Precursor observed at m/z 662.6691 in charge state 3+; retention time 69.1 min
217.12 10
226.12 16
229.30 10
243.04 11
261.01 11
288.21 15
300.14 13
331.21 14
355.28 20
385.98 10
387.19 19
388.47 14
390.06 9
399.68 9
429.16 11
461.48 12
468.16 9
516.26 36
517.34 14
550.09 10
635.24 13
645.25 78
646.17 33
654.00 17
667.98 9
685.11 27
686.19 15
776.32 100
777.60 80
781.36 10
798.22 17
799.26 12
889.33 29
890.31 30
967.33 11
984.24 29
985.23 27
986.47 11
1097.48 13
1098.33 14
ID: TNDPQEIADLLMEEVIR, probability 0.99
Mods: none | Chemical formula: C84H140N22O31S | Calculated monoisotopic mass: 1984.9776 Da | Precursor mass error: +4.0 ppm | Intensity explained: 53% | Bond coverage: 10 of 16 | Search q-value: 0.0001 | Taxon: Bacillus subtilis | Measured neutral mass: 1984.985 Da
Fragment annotation: y6 776.32 | y5 645.25 | y4 516.26 | y5 iso1 646.17 | b9 984.24 | y7 889.33 | b6 685.11 | y3 387.19 | b7 798.22 | y2 288.21 | b6 iso1 686.19 | b3 331.21 | y4 iso1 517.34 | b10 1097.48 | b7-NH3 781.36

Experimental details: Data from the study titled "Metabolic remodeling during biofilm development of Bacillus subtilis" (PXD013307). The sample analysed here came from Bacillus subtilis subsp. subtilis NCIB 3610 = ATCC 6051 = DSM 10. Protein digestion was performed with trypsin. Fragmented using HCD. MS2 resolution: low (0.5 m/z tolerance).